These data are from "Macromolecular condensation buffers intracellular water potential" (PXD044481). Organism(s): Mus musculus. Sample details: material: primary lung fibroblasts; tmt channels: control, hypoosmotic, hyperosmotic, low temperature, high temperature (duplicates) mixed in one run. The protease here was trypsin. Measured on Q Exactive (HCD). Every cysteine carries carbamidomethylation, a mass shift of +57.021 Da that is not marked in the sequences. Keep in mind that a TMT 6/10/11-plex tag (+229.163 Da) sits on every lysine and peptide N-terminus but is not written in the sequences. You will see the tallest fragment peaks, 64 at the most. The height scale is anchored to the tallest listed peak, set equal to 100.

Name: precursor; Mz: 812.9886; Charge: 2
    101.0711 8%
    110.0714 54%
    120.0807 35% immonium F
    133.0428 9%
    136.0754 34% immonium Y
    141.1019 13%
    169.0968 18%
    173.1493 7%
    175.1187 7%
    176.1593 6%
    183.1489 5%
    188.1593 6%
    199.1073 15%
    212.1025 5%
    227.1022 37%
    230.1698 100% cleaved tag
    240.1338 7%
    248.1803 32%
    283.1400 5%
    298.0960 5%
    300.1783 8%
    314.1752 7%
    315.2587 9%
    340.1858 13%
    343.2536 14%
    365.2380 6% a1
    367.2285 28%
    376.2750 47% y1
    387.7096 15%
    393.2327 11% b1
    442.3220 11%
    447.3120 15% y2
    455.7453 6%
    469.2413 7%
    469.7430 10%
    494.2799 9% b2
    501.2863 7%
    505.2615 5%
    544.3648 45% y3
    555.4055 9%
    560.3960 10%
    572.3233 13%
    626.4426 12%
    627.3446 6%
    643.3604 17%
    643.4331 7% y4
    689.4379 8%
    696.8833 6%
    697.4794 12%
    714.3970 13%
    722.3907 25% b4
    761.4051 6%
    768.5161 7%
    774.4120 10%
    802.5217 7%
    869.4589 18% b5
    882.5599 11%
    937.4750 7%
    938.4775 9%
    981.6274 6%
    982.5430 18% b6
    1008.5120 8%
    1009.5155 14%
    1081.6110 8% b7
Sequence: YTLDFLVPAK 99%
Modified residues: only the fixed ones; Chemical formula: C73[13C]8H127N13[15N]2O19; Calculated monoisotopic mass: 1623.9642 Da; Error: -0.9 ppm; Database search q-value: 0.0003; From protein: Rho guanine nucleotide exchange factor 40 (Arhgef40, Q3UPH7); Residues: 47-56; Taxon: Mus musculus; Measured neutral mass: 1623.963 Da; Residues the ladder does not order: L3-D4